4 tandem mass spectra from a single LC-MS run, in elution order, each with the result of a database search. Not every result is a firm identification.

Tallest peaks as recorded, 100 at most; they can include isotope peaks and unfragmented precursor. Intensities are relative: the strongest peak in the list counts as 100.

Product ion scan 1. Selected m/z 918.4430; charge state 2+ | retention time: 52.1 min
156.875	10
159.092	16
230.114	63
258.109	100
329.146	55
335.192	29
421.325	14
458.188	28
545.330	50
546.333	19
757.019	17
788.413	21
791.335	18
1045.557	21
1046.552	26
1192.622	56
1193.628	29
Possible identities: {"[Carbamidomethyl]-AEAEWFKENEPLSTK": "likely"}
Precursor neutral mass: 1834.871 Da
Peak identities: 258.109 b2, 230.114 a2, 1192.622 y10, 329.146 b3, 545.330 y5, 335.192 y3, 1193.628 y10 13C, 458.188 b4, 1046.552 y9 13C, 788.413 y7, 1045.557 y9, 546.333 y5 13C, 791.335 b6, 159.092 immonium W

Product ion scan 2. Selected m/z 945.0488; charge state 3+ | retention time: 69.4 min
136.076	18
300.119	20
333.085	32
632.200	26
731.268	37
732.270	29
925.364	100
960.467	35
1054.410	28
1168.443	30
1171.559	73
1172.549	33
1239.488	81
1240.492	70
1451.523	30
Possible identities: {"[Carbamidomethyl]-C[Carbamidomethyl]DPSDVGEYQC[Carbamidomethyl]IIANEGGSC[Carbamidomethyl]AC[Carbamidomethyl]SAR": "possible"}
Precursor neutral mass: 2832.125 Da
Peak identities: 925.364 y9, 1239.488 y12, 1240.492 y12 13C, 731.268 b6, 333.085 b2, 1168.443 y11, 732.270 b6 13C, 1054.410 y10, 632.200 b5, 300.119 internal-DPS, 136.076 immonium Y

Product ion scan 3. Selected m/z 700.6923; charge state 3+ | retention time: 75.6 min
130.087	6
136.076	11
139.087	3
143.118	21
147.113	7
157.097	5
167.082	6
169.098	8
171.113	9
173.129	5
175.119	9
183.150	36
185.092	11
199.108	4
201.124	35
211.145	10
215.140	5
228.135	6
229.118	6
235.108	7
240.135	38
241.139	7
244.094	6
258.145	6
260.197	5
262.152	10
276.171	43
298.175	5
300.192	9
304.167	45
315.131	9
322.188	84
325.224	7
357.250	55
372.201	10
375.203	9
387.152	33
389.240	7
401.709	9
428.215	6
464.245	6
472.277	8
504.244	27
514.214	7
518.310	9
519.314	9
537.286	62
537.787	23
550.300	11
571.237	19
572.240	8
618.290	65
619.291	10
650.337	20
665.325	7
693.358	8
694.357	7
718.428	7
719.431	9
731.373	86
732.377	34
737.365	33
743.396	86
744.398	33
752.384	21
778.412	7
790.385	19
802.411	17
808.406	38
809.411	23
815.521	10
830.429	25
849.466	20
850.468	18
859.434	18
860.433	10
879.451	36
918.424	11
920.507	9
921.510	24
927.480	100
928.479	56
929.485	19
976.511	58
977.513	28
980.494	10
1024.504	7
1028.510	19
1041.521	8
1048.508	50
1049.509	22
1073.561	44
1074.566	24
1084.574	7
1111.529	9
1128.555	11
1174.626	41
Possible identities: {"[Carbamidomethyl]-VFAENLAGLSNPSPSSDPIK": "probable"}
Elemental formula: C92H146N24O32; Cleavages seen: 17 of 19; Protein: Titin (Ttn, A2ASS6); Species: Mus musculus; Precursor neutral mass: 2099.055 Da
Peak identities: 927.480 y9, 731.373 b6, 743.396 y7, 618.290 b5, 928.479 y9 13C, 357.250 y3, 304.167 b2, 276.171 a2, 240.135 internal-GLS-H2O, 732.377 b6 13C, 387.152 internal-PSSD, 744.398 y7 13C, 504.244 b4, 830.429 y8, 929.485 y9 13C2, 571.237 internal-PSPSSD, 859.434 b8, 802.411 b7, 1128.555 y11, 372.201 y7^2, 860.433 b8 13C, 619.291 b5 13C, 375.203 b3, 315.131 internal-AEN, 1111.529 y11-NH3, 472.277 y4, 572.240 internal-PSPSSD 13C, 1041.521 y10, 1024.504 y10-NH3, 147.113 y1, 241.139 internal-GLS-H2O 13C, 130.087 y1-NH3, 464.245 y9^2, 258.145 internal-GLS, 428.215 internal-AENL, 260.197 y2, 157.097 b1

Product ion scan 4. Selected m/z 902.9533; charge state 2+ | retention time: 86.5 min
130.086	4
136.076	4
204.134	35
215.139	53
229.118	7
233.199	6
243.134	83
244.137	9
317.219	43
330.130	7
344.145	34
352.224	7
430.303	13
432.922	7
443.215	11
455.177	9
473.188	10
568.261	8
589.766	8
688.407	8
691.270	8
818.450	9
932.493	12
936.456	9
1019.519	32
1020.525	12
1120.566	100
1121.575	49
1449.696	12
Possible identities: unidentified
Precursor neutral mass: 1803.892 Da

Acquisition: The specimen is from Mus musculus. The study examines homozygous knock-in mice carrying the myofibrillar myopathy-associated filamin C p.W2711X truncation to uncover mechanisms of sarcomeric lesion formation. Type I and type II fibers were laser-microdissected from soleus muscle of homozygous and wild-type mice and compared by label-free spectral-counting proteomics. The sample: material: soleus muscle fiber sarcoplasm, laser-microdissected; extract: tryptic digest. For digestion, trypsin was used. Measured on Q Exactive.